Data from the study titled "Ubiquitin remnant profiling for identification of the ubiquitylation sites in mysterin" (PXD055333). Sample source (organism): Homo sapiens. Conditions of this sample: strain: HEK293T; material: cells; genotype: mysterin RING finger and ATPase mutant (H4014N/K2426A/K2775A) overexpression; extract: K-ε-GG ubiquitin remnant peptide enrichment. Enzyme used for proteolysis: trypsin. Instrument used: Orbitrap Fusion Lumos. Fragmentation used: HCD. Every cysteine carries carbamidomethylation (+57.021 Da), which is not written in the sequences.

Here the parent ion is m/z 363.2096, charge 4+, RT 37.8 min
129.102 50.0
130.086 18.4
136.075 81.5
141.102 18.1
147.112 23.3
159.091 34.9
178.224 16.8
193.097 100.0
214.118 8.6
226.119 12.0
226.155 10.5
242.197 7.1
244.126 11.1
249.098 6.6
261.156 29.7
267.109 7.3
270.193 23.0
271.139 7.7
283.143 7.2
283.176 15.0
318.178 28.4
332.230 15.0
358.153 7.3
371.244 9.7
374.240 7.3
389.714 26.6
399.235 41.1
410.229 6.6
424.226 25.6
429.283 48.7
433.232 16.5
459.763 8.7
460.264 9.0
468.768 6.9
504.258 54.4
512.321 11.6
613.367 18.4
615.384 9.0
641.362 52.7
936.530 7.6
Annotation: y1 +K (147.112) | b2 +RL (270.193) | b3 +E (399.235) | b4 +I (512.321) | b5 +E (641.362) | b6^2 +H (389.714) | b7^2 +S (433.232) | y1-18 (129.102) | y1-17 (130.086) | b7-18^2 (424.226) | a2 (242.197) | a3 (371.244) | a5 (613.367)
Suggested sequence: RLEIEHSVPK(+114.04)K
Confidence: 98%
Mods: a diglycine remnant of ubiquitin on K10
Monoisotopic mass: 1448.8100 Da
Error: -0.5 ppm
Share of listed intensity explained: 36%
Bonds covered: 7 of 10
Taxon: Homo sapiens